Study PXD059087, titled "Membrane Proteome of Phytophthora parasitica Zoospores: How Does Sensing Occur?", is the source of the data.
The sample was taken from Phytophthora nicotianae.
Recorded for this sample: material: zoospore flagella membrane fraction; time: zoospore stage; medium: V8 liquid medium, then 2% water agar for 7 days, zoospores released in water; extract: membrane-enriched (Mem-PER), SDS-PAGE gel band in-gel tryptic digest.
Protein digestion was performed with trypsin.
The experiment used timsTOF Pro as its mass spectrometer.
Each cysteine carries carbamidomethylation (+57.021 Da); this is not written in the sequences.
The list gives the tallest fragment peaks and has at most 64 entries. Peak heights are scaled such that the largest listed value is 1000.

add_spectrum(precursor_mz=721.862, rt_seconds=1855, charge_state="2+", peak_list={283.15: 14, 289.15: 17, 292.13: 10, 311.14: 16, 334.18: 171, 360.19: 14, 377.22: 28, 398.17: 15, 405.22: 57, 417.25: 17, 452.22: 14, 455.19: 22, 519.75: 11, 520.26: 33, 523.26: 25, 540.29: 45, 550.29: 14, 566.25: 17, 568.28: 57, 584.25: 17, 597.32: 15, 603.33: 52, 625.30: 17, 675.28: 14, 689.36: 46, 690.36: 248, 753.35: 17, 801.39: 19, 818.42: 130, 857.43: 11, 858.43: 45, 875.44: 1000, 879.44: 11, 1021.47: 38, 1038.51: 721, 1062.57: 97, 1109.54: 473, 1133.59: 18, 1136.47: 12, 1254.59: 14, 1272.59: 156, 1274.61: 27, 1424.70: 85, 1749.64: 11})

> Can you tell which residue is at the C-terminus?
Arginine (R).

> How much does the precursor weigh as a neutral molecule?
Using (m/z − 1.00728) × 2, the mass is 1441.709 Da.

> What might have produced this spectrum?
GLYAYGQSWLER
Confidence in the match: 99%

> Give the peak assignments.
* 292.13 = AYG internal
* 334.18 = b3+
* 377.22 = a4+
* 398.17 = YAY internal
* 405.22 = b4+
* 417.25 = y3+
* 455.19 = YAYG internal
* 519.75 = y8++
* 540.29 = a5+
* 568.28 = b5+
* 603.33 = y4+
* 625.30 = b6+
* 690.36 = y5+
* 753.35 = b7+
* 801.39 = y6-NH3+
* 818.42 = y6+
* 857.43 = y7-H2O+
* 875.44 = y7+
* 1021.47 = y8-NH3+
* 1038.51 = y8+
* 1109.54 = y9+
* 1254.59 = y10-H2O+
* 1272.59 = y10+

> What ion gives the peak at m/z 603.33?
The peak at m/z 603.33 belongs to y4+, i.e. the last 4 residues (WLER), charge 1+.

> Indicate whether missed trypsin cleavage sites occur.
The peptide contains none.

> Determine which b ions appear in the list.
b3, b4, b5, b6 and b7.

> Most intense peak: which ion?
m/z 875.44 is y7+: the last 7 residues (GQSWLER), charge 1+.